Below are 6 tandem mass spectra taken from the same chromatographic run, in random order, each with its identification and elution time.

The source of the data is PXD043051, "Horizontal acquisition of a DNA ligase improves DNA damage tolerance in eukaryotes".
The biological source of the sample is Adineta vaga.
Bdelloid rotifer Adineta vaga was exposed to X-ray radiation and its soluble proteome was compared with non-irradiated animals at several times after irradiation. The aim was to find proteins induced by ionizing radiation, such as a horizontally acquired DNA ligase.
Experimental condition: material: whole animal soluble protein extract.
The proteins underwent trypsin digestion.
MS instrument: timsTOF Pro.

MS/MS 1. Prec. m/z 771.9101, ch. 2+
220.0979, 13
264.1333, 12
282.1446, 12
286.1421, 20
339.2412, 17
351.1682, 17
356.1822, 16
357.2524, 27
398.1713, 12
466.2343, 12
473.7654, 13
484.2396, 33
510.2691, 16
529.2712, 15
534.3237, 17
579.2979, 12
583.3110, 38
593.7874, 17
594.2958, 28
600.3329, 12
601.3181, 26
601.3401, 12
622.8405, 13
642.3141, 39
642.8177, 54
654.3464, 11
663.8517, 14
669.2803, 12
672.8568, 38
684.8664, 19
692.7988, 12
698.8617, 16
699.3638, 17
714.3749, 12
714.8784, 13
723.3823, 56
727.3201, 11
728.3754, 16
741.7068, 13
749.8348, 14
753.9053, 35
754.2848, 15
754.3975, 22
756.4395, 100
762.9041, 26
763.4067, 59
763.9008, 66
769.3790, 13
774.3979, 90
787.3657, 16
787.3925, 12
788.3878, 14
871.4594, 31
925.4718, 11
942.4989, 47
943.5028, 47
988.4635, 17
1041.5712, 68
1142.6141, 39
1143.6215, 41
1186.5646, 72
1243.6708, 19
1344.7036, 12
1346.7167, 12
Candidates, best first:
  PTTTTVADRNEPIK 99%
Assignments:
  357.25 y3
  600.33 y5
  756.44 y6
  871.46 y7
  942.50 y8
  1041.57 y9
  1142.61 y10
  1243.67 y11
  1344.70 y12
  672.86 y12 2+
  723.38 y13 2+
  601.32 b6
  787.39 b8
  529.27 b10 2+
  1186.56 b11
  593.79 b11 2+
  642.31 b12 2+
  698.86 b13 2+
  339.24 y3-H2O
  663.85 y12-H2O 2+
  714.37 y13-H2O 2+
  714.88 y13-NH3 2+
  282.14 b3-H2O
  484.24 b5-H2O
  583.31 b6-H2O
  654.35 b7-H2O
  769.38 b8-H2O
  925.47 b9-H2O
  762.90 precursor-H2O 2+
  763.41 precursor-NH3 2+
  642.82 b12 2+ 13C
  699.36 b13 2+ 13C
  943.50 y8 13C
  1143.62 y10 13C
tR = 16.2 min

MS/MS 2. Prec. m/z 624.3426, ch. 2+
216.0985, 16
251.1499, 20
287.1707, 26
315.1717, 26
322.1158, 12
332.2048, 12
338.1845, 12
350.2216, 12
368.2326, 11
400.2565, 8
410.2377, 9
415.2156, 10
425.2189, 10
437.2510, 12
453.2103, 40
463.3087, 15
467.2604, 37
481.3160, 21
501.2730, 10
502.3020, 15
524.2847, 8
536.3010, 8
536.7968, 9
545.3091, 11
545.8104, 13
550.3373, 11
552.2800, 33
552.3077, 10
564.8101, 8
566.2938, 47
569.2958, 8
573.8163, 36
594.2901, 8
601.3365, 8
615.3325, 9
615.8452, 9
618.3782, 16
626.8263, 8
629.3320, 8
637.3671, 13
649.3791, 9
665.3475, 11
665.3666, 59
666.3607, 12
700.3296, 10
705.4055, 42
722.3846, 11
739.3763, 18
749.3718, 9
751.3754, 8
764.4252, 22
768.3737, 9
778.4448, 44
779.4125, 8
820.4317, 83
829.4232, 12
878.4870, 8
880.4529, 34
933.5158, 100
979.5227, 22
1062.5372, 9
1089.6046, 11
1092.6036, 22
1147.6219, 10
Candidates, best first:
  TGGVLDSHLVLH 99%
Assignments:
  368.23 y3
  481.32 y4
  618.38 y5
  705.41 y6
  820.43 y7
  933.52 y8
  467.26 y8 2+
  1089.60 y10
  545.31 y10 2+
  573.82 y11 2+
  216.10 b3
  315.17 b4
  880.45 b9
  979.52 b10
  1092.60 b11
  251.15 y2-H2O
  350.22 y3-H2O
  536.30 y10-H2O 2+
  564.81 y11-H2O 2+
  410.24 b5-H2O
  749.37 b8-H2O
  287.17 a4
  615.33 precursor-H2O 2+
  338.18 int SHL
  437.25 int SHLV
  453.21 int LDSH
  545.81 y10 2+ 13C
tR = 44.4 min

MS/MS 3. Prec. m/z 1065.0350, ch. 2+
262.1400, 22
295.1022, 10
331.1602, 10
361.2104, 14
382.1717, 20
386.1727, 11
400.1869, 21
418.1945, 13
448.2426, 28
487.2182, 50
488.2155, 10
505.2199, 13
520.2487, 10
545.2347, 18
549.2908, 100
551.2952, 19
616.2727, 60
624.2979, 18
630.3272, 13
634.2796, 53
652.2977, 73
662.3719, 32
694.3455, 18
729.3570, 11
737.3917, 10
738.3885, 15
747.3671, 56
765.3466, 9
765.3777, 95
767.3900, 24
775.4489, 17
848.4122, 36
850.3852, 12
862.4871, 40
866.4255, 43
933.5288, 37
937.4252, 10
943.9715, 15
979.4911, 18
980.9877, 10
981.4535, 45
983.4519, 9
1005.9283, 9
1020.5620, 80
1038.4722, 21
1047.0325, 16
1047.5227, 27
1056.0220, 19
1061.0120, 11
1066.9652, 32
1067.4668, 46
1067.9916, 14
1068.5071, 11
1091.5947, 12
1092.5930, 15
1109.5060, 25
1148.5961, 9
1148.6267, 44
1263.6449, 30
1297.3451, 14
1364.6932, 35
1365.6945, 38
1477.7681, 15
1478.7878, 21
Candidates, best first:
  TAASSSFITDGASASLVTSVEK 99%
Assignments:
  662.37 y6
  775.45 y7
  862.49 y8
  933.53 y9
  1020.56 y10
  1091.59 y11
  1148.63 y12
  1263.64 y13
  1364.69 y14
  1477.77 y15
  331.16 b4
  418.19 b5
  505.22 b6
  652.30 b7
  765.38 b8
  866.43 b9
  981.45 b10
  1038.47 b11
  1109.51 b12
  400.19 b5-H2O
  487.22 b6-H2O
  634.28 b7-H2O
  747.37 b8-H2O
  848.41 b9-H2O
  624.30 a7
  1056.02 precursor-H2O 2+
  1092.59 y11 13C
  1365.69 y14 13C
tR = 70.4 min

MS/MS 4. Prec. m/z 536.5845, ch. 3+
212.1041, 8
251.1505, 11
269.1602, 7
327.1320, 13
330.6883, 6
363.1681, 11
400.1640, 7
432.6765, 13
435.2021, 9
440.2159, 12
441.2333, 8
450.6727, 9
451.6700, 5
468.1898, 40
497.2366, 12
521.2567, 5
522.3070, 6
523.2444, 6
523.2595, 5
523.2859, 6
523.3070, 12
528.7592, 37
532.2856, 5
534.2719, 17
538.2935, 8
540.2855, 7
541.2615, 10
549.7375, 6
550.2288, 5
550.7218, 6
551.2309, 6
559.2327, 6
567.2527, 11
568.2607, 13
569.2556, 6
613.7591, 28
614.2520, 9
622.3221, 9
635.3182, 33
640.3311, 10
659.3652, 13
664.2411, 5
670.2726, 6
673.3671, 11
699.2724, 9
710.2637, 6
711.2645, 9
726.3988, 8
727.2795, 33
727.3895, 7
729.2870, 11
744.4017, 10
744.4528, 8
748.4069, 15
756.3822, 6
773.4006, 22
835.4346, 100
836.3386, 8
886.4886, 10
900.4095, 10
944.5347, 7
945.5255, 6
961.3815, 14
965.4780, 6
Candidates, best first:
  HQSDVC[+57.0215]HAYQILH 99%
Assignments:
  269.16 y2
  673.37 y5
  744.40 y6
  441.23 y7 2+
  521.26 y8 2+
  468.19 b4
  567.25 b5
  727.28 b6
  432.68 b7 2+
  613.76 b10 2+
  251.15 y2-H2O
  727.39 y6-NH3
  550.23 b5-NH3
  710.26 b6-NH3
  363.17 int AYQ
tR = 27.9 min

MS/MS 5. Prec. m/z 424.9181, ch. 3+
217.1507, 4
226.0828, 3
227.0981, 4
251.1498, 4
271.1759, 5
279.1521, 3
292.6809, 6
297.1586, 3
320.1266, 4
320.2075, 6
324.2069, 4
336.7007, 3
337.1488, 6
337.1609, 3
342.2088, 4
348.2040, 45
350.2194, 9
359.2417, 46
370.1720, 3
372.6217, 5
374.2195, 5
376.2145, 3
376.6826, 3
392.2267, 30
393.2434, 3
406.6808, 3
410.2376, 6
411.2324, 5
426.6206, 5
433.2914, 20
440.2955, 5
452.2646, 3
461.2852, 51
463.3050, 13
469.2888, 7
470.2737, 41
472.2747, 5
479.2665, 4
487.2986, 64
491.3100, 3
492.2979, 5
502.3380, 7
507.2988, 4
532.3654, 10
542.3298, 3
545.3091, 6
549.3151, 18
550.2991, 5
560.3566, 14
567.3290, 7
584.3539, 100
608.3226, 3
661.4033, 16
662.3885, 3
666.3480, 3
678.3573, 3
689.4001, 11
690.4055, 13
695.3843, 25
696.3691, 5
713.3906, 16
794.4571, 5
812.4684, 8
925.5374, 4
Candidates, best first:
  PLHLVEPQALR 99%
Assignments:
  359.24 y3
  487.30 y4
  584.35 y5
  292.68 y5 2+
  713.39 y6
  812.47 y7
  925.54 y8
  348.20 b3
  461.29 b4
  560.36 b5
  689.40 b6
  271.18 y2-NH3
  342.21 y3-NH3
  469.29 y4-H2O
  470.27 y4-NH3
  567.33 y5-NH3
  695.38 y6-H2O
  696.37 y6-NH3
  794.46 y7-H2O
  320.21 a3
  433.29 a4
  532.37 a5
  661.40 a6
  251.15 int LH
  297.16 int PQA
  350.22 int HLV
  410.24 int PQAL
  463.31 int LHLV
tR = 39.7 min

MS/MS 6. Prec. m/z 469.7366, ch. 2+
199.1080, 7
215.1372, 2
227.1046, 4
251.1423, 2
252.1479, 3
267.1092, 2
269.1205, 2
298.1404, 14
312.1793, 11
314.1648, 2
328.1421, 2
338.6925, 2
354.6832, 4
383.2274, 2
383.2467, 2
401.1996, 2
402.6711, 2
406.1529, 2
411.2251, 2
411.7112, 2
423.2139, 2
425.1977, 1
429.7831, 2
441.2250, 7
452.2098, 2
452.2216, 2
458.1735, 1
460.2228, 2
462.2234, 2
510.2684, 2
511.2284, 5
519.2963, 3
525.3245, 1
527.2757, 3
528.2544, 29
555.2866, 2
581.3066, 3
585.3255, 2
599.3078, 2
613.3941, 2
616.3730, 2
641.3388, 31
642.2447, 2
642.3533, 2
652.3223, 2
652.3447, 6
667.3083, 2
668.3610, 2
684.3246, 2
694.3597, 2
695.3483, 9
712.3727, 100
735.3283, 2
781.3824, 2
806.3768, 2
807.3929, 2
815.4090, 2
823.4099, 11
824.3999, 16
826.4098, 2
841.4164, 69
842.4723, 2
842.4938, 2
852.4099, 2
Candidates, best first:
  PEALSEHR 99%
Assignments:
  312.18 y2
  441.23 y3
  528.25 y4
  641.34 y5
  712.37 y6
  841.42 y7
  227.10 b2
  298.14 b3
  411.23 b4
  423.21 y3-H2O
  511.23 y4-NH3
  694.36 y6-H2O
  695.35 y6-NH3
  823.41 y7-H2O
  824.40 y7-NH3
  199.11 a2
  383.23 a4
  267.11 int EH
tR = 39.1 min